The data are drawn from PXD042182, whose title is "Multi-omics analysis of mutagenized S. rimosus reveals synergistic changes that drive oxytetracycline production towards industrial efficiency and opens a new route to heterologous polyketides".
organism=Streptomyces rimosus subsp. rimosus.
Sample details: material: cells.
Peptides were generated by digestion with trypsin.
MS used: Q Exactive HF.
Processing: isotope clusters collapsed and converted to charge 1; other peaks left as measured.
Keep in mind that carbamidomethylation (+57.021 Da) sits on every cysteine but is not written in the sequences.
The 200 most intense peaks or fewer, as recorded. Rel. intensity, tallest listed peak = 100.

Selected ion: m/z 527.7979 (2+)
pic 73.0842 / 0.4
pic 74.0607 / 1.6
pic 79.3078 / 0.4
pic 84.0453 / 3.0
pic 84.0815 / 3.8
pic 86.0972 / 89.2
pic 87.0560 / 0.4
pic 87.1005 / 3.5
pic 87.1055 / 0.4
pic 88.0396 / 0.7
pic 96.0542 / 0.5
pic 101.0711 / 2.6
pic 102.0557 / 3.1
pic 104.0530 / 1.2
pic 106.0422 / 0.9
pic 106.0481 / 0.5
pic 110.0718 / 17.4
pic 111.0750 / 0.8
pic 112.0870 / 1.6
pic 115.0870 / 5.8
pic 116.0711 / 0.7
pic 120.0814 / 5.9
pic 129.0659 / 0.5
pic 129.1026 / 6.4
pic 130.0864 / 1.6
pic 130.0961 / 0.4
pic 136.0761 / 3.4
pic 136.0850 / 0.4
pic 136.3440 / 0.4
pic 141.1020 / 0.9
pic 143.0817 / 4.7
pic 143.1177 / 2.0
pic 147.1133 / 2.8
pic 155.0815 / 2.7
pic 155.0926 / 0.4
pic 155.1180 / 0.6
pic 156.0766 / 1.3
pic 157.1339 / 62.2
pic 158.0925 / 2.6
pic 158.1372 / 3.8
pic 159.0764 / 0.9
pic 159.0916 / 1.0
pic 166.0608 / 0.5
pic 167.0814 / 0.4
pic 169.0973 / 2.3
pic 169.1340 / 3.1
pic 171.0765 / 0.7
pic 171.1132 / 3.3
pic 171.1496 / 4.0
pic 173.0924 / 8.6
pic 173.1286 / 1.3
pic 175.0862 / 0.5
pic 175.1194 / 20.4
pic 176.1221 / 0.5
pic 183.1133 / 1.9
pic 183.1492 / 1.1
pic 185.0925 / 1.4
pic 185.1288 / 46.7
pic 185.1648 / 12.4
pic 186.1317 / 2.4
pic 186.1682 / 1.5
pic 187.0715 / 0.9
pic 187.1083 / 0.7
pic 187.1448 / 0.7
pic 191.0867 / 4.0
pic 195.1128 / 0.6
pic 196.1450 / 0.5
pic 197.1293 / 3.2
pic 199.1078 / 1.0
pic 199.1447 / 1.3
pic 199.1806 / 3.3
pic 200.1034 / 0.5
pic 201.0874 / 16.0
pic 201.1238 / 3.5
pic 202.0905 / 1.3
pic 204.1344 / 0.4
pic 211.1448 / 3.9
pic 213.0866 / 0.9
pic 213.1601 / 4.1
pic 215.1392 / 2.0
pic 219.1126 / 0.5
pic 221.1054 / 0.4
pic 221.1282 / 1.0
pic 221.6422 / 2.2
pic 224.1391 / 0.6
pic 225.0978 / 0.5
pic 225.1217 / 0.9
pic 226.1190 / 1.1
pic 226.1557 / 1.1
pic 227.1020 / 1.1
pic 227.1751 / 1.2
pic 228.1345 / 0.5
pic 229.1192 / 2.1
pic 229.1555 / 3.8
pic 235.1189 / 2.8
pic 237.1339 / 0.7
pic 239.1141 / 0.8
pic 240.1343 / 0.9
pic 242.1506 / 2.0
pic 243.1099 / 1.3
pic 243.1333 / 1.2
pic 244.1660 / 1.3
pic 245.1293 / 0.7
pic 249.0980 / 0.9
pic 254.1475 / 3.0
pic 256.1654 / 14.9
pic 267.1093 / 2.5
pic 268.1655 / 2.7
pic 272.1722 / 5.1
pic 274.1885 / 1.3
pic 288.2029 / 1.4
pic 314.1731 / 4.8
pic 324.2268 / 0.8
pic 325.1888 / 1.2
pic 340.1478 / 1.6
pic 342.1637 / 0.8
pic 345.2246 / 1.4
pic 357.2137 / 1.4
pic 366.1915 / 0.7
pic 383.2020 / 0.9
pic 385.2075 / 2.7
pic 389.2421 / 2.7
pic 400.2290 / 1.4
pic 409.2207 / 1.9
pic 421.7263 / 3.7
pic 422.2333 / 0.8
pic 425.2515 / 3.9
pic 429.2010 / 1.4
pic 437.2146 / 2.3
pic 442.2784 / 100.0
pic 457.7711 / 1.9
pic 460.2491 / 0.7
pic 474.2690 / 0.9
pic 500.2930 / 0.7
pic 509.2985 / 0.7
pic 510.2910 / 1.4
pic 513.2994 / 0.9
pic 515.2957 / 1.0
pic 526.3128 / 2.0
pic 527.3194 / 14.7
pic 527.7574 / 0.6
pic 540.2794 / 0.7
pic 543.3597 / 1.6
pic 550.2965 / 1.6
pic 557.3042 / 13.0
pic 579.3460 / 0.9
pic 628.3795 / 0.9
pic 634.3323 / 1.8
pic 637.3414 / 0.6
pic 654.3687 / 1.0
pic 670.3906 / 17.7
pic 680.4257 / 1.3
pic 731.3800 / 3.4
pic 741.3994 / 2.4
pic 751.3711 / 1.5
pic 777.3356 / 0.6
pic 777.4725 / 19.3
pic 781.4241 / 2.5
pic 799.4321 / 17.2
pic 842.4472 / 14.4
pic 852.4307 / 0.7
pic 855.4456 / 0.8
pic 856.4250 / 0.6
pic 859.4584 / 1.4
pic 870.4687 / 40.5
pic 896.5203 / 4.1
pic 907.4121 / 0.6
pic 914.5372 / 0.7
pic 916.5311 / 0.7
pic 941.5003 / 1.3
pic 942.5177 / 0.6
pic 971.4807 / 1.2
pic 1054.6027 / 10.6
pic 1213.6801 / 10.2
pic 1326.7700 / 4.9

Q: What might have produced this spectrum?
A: ALAELDPAVR
Reliability: 99%
Other candidates: -

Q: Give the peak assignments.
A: y4 = 442.2784 | imm. L/I = 86.0972 | a2 = 157.1339 | b2 = 185.1288 | y8 = 870.4687 | y1 = 175.1194 | y6 = 670.3906 | y7 = 799.4321 | int(AE) = 201.0874 | b3 = 256.1654 | y5 = 557.3042 | int(AE-CO) = 173.0924 | int(LAE) = 314.1731 | y4-NH3 = 425.2515 | a2 M+1 = 158.1372 | imm. L/I M+1 = 87.1005 | int(LD-CO) = 201.1238 | int(AV) = 171.1132 | imm. E = 102.0557 | imm. E-H2O = 84.0453 | b4 = 385.2075 | int(PAV) = 268.1655 | y1-NH3 = 158.0925 | b2 M+1 = 186.1317 | int(PA) = 169.0973 | int(LD) = 229.1192 | int(EL-CO) = 215.1392 | int(AV-CO) = 143.1177 | imm. R-NH3 = 112.0870 | y3 = 345.2246 | int(AELD) = 429.2010 | a4 = 357.2137 | int(DP-CO) = 185.0925 | int(AE) M+1 = 202.0905 | y2 = 274.1885 | int(EL) = 243.1333 | int(PA-CO) = 141.1020 | int(EL-H2O) = 225.1217 | int(DP) = 213.0866 | y5-NH3 = 540.2794 | imm. D = 88.0396 | y1 M+1 = 176.1221

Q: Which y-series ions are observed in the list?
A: y1, y2, y3, y4, y5, y6, y7 and y8.

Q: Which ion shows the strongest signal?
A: m/z 442.2784: y4, the last 4 residues (PAVR), charge 1+.